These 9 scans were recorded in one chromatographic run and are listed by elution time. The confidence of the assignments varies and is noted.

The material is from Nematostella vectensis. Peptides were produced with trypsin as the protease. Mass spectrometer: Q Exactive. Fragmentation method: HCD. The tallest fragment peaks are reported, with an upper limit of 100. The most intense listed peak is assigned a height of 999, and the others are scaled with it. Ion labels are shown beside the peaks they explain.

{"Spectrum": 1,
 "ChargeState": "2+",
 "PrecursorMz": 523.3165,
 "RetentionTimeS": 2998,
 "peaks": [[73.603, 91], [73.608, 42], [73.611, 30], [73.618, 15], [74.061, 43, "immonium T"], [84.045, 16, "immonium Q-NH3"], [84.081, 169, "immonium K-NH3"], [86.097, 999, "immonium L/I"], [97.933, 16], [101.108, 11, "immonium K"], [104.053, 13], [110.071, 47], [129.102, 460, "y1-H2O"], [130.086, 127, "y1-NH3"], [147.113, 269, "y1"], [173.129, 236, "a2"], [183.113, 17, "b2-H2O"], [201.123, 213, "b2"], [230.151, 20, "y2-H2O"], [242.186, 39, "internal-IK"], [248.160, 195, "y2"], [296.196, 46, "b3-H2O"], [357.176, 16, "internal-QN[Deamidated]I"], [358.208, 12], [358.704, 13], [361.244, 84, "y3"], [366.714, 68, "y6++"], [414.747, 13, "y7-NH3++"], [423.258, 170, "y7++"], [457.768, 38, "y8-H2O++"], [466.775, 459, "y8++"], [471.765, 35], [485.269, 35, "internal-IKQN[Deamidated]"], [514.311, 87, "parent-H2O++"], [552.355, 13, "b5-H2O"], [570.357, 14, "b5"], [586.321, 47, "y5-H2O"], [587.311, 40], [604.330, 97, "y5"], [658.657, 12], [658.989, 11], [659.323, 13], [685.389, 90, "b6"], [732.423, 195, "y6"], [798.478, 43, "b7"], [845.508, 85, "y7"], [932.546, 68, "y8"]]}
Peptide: ISIKQN[Deamidated]ITK
How sure: very high
Other candidates: -

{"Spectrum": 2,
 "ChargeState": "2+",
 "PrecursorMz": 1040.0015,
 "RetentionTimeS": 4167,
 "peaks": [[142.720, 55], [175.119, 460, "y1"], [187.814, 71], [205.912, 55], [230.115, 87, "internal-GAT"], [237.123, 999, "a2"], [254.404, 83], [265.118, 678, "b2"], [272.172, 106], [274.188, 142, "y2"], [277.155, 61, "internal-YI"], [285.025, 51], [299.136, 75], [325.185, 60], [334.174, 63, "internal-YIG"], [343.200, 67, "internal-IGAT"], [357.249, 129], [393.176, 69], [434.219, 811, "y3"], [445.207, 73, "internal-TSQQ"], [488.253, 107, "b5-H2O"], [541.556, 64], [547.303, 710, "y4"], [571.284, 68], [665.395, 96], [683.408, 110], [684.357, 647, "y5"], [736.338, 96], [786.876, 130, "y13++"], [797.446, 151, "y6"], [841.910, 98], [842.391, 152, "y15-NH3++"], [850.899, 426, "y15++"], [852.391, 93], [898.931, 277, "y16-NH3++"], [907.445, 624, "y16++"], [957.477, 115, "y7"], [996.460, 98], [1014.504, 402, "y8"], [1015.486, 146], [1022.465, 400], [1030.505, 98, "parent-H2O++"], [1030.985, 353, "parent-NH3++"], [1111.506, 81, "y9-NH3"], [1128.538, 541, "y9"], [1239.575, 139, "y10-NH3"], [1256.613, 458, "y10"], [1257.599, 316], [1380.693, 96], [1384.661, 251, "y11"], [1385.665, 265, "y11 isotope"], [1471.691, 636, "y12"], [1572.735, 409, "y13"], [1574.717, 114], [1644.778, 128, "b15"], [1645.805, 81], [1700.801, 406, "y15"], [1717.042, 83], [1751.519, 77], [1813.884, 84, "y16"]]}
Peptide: TYIGATSQQNGC[Carbamidomethyl]LHLC[Carbamidomethyl]VR picked at isotope +1
How sure: very high
Other candidates: -

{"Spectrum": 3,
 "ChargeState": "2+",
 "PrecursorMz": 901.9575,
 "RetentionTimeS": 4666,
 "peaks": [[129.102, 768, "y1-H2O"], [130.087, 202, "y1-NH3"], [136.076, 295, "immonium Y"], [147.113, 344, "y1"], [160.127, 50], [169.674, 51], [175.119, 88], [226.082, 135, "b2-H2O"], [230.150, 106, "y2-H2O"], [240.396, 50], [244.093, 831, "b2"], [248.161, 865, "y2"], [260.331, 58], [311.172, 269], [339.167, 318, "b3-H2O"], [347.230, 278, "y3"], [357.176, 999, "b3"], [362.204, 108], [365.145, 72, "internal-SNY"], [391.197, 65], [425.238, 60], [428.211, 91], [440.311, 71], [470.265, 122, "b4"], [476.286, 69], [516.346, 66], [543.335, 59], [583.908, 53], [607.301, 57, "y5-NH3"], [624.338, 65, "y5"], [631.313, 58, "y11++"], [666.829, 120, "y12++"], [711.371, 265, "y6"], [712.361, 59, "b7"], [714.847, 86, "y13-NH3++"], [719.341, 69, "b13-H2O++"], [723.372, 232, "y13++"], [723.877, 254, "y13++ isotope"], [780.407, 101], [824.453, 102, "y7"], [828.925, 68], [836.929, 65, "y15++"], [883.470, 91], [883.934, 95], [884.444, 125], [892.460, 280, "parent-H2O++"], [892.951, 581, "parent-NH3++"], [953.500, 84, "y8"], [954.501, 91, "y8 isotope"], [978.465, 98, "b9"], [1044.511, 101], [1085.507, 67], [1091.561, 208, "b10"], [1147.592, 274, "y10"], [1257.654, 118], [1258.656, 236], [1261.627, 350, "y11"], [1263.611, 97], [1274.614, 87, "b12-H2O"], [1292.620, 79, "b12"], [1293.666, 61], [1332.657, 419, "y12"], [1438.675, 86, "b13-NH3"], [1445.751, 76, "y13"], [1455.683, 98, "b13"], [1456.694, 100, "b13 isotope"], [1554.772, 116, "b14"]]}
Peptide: ENLLANGHELSNYVTK picked at isotope +1
How sure: very high
Other candidates: -

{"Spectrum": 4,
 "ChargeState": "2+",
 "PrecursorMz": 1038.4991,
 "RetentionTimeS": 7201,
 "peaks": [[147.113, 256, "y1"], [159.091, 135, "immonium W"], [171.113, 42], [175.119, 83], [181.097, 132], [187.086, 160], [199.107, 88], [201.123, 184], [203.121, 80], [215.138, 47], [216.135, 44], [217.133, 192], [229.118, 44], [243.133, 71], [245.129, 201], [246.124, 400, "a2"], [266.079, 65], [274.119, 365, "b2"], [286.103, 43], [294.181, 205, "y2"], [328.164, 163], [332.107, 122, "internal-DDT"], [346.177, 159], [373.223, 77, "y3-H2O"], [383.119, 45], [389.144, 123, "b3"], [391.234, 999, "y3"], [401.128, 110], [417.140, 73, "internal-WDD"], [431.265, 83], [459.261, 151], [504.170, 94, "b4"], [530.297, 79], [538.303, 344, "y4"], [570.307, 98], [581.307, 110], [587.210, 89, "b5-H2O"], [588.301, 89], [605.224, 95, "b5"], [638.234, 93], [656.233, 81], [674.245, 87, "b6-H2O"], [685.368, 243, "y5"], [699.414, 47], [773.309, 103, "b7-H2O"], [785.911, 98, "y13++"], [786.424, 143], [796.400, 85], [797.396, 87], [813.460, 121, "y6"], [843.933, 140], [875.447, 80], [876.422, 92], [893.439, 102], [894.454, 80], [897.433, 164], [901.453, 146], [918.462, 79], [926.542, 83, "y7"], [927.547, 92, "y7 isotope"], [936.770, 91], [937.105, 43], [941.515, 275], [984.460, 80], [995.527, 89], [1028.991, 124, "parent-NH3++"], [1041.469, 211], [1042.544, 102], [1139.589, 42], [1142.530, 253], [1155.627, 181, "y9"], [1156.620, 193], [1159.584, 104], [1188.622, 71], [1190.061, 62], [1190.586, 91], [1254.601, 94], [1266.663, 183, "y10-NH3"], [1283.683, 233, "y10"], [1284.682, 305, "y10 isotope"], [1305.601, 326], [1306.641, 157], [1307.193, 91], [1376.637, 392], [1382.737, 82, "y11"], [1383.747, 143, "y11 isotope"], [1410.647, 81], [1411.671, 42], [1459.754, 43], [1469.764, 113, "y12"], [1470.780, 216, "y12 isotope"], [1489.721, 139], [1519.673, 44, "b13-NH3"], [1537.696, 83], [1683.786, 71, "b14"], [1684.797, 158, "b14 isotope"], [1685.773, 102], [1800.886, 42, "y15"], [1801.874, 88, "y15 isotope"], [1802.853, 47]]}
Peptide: SWDDTSVQNDLKFFPFK picked at isotope +2
How sure: very high
Other candidates: -

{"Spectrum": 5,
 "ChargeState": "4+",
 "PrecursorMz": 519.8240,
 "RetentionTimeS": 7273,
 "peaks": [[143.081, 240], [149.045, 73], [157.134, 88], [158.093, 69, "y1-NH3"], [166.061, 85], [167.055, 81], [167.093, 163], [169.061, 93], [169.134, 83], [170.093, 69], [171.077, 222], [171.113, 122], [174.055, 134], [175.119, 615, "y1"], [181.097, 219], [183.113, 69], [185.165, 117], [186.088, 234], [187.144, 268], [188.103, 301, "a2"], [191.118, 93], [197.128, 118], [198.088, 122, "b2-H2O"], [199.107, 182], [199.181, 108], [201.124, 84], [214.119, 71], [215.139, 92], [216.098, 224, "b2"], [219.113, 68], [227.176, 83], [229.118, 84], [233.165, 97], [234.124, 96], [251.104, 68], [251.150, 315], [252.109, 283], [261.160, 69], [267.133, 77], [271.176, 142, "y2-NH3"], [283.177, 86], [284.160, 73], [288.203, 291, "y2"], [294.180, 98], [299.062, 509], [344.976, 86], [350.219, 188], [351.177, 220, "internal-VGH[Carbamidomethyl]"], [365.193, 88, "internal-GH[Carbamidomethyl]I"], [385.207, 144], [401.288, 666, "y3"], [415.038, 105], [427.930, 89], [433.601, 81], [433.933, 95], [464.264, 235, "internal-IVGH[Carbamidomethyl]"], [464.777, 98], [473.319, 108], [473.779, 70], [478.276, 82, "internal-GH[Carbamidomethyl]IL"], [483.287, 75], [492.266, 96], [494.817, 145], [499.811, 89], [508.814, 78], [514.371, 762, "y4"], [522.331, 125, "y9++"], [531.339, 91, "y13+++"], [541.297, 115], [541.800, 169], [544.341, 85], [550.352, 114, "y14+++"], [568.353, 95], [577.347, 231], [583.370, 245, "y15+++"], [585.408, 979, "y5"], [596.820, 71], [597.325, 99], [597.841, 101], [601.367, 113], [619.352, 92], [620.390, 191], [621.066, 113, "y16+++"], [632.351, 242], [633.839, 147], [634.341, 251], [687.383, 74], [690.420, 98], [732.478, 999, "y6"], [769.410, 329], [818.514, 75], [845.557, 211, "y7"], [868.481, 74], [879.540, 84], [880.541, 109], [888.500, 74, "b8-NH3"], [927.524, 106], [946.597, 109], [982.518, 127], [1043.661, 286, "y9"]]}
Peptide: NTIVGH[Carbamidomethyl]ILKPTIFALLLR
How sure: low
Other candidates: NTIVGHILK[Carbamidomethyl]PTIFALLLR (very low)
The fragments leave the site open.

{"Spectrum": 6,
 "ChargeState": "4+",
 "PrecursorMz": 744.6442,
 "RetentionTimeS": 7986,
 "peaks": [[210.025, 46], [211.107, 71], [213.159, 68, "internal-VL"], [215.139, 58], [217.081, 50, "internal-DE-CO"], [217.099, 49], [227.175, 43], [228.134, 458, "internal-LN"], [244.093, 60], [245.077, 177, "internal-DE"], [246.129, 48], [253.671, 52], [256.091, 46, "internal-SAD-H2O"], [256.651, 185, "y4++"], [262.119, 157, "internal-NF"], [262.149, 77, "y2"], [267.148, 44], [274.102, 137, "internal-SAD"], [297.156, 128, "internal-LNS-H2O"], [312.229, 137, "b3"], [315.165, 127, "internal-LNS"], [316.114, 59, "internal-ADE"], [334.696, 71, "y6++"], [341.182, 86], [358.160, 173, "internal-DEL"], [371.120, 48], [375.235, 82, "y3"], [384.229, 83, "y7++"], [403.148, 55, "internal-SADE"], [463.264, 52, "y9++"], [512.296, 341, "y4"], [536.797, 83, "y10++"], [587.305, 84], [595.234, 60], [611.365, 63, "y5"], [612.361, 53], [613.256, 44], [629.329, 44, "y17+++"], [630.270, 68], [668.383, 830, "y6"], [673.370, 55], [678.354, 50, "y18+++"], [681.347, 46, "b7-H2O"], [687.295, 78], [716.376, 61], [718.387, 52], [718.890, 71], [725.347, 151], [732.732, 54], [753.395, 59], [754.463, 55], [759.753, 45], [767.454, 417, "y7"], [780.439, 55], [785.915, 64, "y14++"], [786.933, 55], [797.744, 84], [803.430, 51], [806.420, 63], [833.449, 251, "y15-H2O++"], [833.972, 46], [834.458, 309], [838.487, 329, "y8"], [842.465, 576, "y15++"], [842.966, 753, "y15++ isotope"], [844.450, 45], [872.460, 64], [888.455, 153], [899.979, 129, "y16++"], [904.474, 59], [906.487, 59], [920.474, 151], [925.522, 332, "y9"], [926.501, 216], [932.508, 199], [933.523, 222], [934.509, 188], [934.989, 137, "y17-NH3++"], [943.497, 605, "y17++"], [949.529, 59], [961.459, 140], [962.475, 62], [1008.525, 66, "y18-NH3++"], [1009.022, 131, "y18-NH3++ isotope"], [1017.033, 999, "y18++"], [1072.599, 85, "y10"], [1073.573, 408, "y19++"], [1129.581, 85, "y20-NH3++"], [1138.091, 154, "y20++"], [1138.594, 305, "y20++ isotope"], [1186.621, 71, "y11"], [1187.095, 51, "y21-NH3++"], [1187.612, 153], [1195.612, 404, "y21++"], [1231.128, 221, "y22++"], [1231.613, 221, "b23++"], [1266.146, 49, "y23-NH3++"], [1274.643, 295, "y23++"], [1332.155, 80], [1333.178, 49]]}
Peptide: VVLNSADELFSDIRDLNFSAVGVHLSR picked at isotope +2
How sure: high
Other candidates: -

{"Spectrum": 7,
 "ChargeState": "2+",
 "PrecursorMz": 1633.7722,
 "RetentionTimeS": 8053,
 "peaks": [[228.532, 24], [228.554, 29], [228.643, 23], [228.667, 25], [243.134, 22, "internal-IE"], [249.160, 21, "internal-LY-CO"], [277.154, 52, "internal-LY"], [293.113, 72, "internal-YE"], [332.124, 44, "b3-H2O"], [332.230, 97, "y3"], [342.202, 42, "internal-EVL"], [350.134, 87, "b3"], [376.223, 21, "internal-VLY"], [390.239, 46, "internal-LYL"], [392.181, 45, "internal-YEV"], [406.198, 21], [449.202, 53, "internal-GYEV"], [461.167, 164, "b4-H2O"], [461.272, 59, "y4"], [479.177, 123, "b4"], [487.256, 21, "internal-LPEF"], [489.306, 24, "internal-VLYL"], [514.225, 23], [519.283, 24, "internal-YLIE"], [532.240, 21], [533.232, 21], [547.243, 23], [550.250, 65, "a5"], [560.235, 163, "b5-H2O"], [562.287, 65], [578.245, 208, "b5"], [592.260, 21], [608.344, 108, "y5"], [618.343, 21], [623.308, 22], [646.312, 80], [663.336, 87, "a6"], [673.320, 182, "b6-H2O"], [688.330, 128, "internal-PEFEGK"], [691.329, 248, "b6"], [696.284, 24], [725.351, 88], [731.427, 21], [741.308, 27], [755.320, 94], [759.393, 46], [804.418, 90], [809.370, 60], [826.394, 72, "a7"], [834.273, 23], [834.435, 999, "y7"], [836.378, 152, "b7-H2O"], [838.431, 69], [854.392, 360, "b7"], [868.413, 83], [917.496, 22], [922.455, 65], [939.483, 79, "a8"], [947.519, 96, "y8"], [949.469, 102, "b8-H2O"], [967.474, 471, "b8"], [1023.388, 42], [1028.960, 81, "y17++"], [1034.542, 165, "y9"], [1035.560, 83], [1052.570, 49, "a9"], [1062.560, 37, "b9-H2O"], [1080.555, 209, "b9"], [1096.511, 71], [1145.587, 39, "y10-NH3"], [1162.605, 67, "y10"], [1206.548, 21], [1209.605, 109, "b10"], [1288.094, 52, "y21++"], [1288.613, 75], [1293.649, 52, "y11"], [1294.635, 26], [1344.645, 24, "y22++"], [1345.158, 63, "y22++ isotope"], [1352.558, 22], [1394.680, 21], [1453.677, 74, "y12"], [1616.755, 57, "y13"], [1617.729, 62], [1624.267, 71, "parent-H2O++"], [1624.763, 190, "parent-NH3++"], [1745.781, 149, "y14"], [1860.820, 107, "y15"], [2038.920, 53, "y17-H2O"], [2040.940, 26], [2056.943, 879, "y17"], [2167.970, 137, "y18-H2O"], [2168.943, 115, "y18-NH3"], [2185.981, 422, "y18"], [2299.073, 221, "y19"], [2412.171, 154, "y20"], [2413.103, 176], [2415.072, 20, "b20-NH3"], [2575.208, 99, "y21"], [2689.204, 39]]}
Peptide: EGYEVLYLIEPVDEYC[Carbamidomethyl]MQSLPEFEGKK picked at isotope +1
How sure: very high
Other candidates: -

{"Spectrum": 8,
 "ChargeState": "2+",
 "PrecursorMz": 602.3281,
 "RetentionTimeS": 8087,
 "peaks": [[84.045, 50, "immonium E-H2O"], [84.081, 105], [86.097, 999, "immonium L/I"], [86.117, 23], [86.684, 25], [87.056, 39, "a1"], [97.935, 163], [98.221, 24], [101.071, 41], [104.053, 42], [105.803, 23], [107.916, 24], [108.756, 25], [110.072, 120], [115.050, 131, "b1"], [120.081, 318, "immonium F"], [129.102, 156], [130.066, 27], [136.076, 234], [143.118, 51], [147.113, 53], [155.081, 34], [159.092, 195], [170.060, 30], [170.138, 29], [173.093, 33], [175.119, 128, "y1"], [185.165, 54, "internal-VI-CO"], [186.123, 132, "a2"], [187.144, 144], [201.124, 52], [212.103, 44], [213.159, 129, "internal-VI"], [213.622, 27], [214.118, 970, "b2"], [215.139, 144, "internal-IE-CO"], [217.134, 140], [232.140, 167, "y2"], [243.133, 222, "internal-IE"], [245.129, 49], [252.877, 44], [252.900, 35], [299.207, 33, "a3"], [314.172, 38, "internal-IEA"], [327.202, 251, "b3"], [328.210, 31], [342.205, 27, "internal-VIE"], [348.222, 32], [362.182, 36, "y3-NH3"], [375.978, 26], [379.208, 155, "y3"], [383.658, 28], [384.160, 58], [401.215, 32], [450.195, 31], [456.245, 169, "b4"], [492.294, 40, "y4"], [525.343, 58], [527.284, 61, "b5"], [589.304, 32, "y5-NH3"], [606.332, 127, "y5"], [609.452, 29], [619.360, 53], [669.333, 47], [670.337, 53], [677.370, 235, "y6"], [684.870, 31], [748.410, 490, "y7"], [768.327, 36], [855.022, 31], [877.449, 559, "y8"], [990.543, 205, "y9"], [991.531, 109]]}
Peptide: [Carbamyl]-AVIEAANLFGR
How sure: high
Other candidates: -

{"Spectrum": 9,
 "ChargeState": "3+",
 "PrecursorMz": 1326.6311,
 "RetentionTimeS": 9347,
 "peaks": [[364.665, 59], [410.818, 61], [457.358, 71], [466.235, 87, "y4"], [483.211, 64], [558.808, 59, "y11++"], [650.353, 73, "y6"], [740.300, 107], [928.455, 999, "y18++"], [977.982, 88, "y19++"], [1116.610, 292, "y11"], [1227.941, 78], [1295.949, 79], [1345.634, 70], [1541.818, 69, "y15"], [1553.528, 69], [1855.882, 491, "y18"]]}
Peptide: SFESADWNSALGNMGALLSAVPC[Carbamidomethyl]GPVNDPVQAAAITSMK picked at isotope +1
How sure: very low
Other candidates: SFESADWN[Deamidated]SALGNMGALLSAVPC[Carbamidomethyl]GPVNDPVQAAAITSMK (very low); SFESADWNSALGN[Deamidated]MGALLSAVPC[Carbamidomethyl]GPVNDPVQAAAITSMK (very low)
Either deamidation, or the instrument picked a heavier isotope.